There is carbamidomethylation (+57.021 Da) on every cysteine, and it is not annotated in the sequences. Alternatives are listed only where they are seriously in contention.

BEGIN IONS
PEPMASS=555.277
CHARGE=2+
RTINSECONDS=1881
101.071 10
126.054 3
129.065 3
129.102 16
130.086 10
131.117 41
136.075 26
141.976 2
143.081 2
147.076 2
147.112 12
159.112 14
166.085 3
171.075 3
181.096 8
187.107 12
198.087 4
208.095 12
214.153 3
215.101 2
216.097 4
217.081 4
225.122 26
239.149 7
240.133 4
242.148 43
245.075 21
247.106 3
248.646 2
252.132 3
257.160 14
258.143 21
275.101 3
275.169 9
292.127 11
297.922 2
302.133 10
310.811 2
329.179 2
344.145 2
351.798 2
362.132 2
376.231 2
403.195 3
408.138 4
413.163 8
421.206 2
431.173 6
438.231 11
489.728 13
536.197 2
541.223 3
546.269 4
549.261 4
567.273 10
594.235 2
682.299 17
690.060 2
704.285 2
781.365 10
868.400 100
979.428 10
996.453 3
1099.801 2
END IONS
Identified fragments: 147.112 (y1 +K); 275.169 (y2 +Q); 438.231 (y3 +Y); 567.273 (y4 +E); 682.299 (y5 +D); 781.365 (y6 +V); 868.400 (y7 +S); 996.453 (y8 +Q); 242.148 (b2 +IQ); 329.179 (b3 +S); 129.102 (y1-H2O); 130.086 (y1-NH3); 257.160 (y2-H2O); 258.143 (y2-NH3); 421.206 (y3-NH3); 549.261 (y4-H2O); 979.428 (y8-NH3); 489.728 (y8-H2O²⁺); 225.122 (b2-NH3); 214.153 (a2); 546.269 (prec-H2O²⁺); 159.112 (SV-CO internal); 187.107 (SV internal); 198.087 (QS-H2O internal); 215.101 (VD internal); 216.097 (QS internal); 217.081 (DE-CO internal); 245.075 (DE internal); 292.127 (YQ internal); 302.133 (SVD internal); 344.145 (VDE internal); 408.138 (DEY internal); 431.173 (SVDE internal); 536.197 (DEYQ internal); 101.071 (immonium Q); 136.075 (immonium Y)
Leading candidate: IQSVDEYQK
Probability: 99%
Elemental formula: C48H76N12O18
Explained intensity: 78%
Cleavages seen: 8 of 8
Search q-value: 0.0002

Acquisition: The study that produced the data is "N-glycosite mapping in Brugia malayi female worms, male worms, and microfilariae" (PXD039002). The origin of the sample is Brugia malayi. Sample details: material: whole worms; time: adult female; treatment: PNGase F deglycosylation in 18O water; extract: total tryptic peptides (no enrichment). The protease used was trypsin. Instrument = Q Exactive; fragmentation = HCD.